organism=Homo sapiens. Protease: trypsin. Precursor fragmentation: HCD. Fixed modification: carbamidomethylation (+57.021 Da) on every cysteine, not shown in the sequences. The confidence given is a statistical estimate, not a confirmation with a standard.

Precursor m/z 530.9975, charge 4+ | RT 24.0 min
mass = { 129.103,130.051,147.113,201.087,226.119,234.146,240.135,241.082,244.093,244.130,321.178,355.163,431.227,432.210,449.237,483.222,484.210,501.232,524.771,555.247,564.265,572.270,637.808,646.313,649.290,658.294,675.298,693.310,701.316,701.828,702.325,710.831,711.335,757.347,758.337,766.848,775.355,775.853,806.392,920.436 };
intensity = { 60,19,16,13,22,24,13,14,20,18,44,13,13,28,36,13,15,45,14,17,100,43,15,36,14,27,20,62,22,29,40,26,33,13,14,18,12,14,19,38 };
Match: DKQ[+0.9840]QAEENEKNLEDQSSK
Confidence: fairly confident, 85%
Runners-up: DKQQ[+0.9840]AEENEKNLEDQSSK (doubtful, 10%)
Localization is not certain.
Elemental formula: C84H137N25O39; Precursor mass error: +4.9 ppm; Intensity explained: 92%; Bond coverage: 14 of 17; Protein match: Raftlin (RFTN1, Q14699); Protein's organism: Homo sapiens; Order taken from the database: D1-K2, Q3-Q4, N8-E9
Identified fragments for the leading candidate: 129.10 -> y1-H2O, 147.11 -> y1, 201.09 -> int. AE, 226.12 -> b2-H2O, 234.15 -> y2, 244.09 -> int. EN, 244.13 -> b2, 321.18 -> y3, 355.16 -> b3-H2O, 431.23 -> y4-H2O, 432.21 -> y4-NH3, 449.24 -> y4, 483.22 -> b4-H2O, 484.21 -> b4-NH3, 501.23 -> b4, 524.77 -> y9++, 555.25 -> b5-NH3, 564.27 -> y5, 572.27 -> b5, 646.31 -> y11++, 649.29 -> b11-H2O++, 658.29 -> b11++, 675.30 -> y6-H2O, 693.31 -> y6, 701.32 -> b6, 701.83 -> y12-H2O++, 702.33 -> y12-NH3++, 710.83 -> y12++, 711.34 -> y12++ M+1, 766.85 -> y13-NH3++, 775.36 -> y13++, 775.85 -> y13++ M+1, 806.39 -> y7, 920.44 -> y8